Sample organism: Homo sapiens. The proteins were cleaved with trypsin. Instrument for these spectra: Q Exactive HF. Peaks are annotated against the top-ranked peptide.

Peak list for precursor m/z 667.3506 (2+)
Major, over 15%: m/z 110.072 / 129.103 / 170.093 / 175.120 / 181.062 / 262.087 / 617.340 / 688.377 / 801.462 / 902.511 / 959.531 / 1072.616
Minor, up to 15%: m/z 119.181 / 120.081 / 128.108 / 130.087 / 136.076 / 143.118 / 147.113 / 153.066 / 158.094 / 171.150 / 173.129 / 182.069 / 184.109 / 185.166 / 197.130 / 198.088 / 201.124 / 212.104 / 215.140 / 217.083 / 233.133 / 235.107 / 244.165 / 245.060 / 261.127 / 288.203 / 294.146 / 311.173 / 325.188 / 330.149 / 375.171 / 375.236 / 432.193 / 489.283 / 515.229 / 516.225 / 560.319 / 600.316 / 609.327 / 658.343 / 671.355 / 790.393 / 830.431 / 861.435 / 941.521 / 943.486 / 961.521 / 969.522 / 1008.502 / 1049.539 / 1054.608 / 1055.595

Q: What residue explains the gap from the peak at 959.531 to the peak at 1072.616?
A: Gap: 113.085 | Match: leucine or isoleucine (L/I) | Residue mass: 113.084

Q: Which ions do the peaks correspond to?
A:
175.120,y1 +R
288.203,y2 +L
375.236,y3 +S
489.283,y4 +N
560.319,y5 +A
617.340,y6 +G
688.377,y7 +A
801.462,y8 +L
902.511,y9 +T
959.531,y10 +G
1072.616,y11 +L
262.087,b2 +NM(+15.99)
375.171,b3 +L
432.193,b4 +G
158.094,y1-NH3
600.316,y6-NH3
671.355,y7-NH3
941.521,y10-H2O
1054.608,y11-H2O
1055.595,y11-NH3
198.088,b2-CH4SO
245.060,b2-NH3
311.173,b3-CH4SO
515.229,b5-H2O
658.343,precursor-H2O 2+
173.129,SL-CO internal
197.130,TL-H2O internal
201.124,SL internal
215.140,TL internal
233.133,M(+15.99)L-CO internal
261.127,M(+15.99)L internal

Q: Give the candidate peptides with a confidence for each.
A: NM(+15.99)LGTLAGANSLR
Posterior probability: 99%
Also possible: none

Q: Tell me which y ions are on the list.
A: y1, y2, y3, y4, y5, y6, y7, y8, y9, y10 and y11.

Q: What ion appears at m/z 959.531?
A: It is y10 at m/z 959.531: the last 10 residues (GTLAGANSLR), charge 1+.

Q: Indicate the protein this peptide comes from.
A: Plakophilin-1 (PKP1, Q13835), residues 729 to 741.